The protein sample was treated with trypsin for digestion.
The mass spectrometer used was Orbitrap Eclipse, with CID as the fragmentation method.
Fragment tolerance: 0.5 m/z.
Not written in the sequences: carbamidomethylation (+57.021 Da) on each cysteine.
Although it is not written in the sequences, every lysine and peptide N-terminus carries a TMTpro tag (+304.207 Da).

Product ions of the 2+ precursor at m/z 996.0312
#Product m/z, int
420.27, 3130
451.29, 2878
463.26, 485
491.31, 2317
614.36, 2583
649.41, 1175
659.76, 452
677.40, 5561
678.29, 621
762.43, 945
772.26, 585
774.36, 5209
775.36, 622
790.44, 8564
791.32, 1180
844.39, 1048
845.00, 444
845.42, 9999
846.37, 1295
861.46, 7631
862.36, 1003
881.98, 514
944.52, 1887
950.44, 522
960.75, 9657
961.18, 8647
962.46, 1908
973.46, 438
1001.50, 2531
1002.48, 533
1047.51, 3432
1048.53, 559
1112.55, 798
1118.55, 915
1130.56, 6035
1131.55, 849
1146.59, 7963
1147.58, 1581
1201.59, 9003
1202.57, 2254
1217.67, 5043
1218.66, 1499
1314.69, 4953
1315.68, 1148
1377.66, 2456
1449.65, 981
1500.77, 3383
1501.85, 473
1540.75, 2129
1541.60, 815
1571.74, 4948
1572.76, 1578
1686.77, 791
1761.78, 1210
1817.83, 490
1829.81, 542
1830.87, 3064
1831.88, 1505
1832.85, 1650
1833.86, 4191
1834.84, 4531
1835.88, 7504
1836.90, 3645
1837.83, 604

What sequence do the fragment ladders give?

Neutral mass 1990.048 Da (precursor m/z 996.0312, 2+).

y series from the C-terminal end, starting value H2O + H+ (19.018):
y1 451.29: +432.27 = K(+304.21)
y2 614.36: +163.07 = Y
y3 774.36: +160.00 = C(+57.02)
y4 845.42: +71.06 = A
y5 944.52: +99.10 = V
y6 1001.50: +56.98 = G
y7 1130.56: +129.06 = E
y8 1201.59: +71.03 = A
y9 1314.69: +113.10 = L/I
y10 1500.77: +186.08 = W
y11 1571.74: +70.97 = A
MH+ minus the last y ion: 419.32 = D with the terminal +304.21

b ions in order from the N-terminus, measured from a proton (1.007):
b1 420.27: +419.26 = D with the terminal +304.21
b2 491.31: +71.04 = A
b3 677.40: +186.09 = W
b4 790.44: +113.04 = L/I
b5 861.46: +71.02 = A
b? 1047.51: +186.05 = perhaps W, or A + D, or E + G, or S + V (order unknown)
b? 1146.59: +99.08 = V
b? 1217.67: +71.08 = A
b? 1377.66: +159.99 = C(+57.02)
b? 1540.75: +163.09 = Y
From the last b ion up to MH+ less water: 432.29 = K(+304.21)

The peptide matched here is DAWLAEGVACYK; its mass is calculated as 1990.048 Da. The masses do not tell L from I, so that choice is not read from the ladders.

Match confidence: 0.99
Peak labels: 420.27 b1; 451.29 y1; 463.26 a2; 491.31 b2; 614.36 y2; 649.41 a3; 677.40 b3; 678.29 b3 isotope; 762.43 a4; 774.36 y3; 775.36 y3 isotope; 790.44 b4; 791.32 b4 isotope; 844.39 b5-17; 845.42 y4; 846.37 y4 isotope; 861.46 b5; 862.36 b5 isotope; 944.52 y5; 962.46 a6; 973.46 b6-17; 1001.50 y6; 1002.48 y6 isotope; 1047.51 b7; 1048.53 b7 isotope; 1112.55 y7-18; 1118.55 a8; 1130.56 y7; 1131.55 y7 isotope; 1146.59 b8; 1147.58 b8 isotope; 1201.59 y8; 1202.57 y8 isotope; 1217.67 b9; 1218.66 b9 isotope; 1314.69 y9; 1315.68 y9 isotope; 1377.66 b10; 1500.77 y10; 1501.85 y10 isotope; 1540.75 b11; 1541.60 b11 isotope; 1571.74 y11; 1572.76 y11 isotope